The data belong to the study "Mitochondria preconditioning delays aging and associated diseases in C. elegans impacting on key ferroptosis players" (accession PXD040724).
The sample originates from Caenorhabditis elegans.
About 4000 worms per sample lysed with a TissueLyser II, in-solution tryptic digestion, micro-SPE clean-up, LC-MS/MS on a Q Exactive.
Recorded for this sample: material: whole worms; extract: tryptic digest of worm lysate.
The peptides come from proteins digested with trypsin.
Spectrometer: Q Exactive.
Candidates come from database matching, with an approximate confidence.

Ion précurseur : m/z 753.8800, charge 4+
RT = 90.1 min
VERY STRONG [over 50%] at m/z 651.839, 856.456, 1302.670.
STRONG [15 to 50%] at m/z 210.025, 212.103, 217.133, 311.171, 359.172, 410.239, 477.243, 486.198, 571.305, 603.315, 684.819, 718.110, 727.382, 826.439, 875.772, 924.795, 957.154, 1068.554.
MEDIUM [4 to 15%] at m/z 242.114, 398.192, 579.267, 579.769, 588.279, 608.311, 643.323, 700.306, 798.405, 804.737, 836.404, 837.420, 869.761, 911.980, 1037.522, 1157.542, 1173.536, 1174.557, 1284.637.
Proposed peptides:
* SGPFNVEAHYAQPNVVPHNQVHIGSWK [90%]
Modifications: none
Elemental formula: C137H198N40O38
Monoisotopic mass: 3011.4791 Da
Precursor error: +3.9 ppm
Bonds covered: 10 of 26
Protein: Heat shock protein 110 (hsp-110, Q05036)
Neutral mass: 3011.491 Da
Order not shown by the fragments: S1-P3, F4-N5, V6-H9, Y10-A11, P13-V16, N19-V21, H22-I23, G24-K27
Peak assignments:
212.103: int(PN)
242.114: b3
311.171: int(PNV)
359.172: int(PFN)
410.239: int(PNVV)
477.243: y4
486.198: b5-17
571.305: y15^3
603.315: y10^2
643.323: y11-17^2
651.839: y11^2
727.382: y6
837.420: y22^3
856.456: y15^2
911.980: y16-17^2
1037.522: y18^2
1068.554: y9
1173.536: b11
1284.637: y11-18
1302.670: y11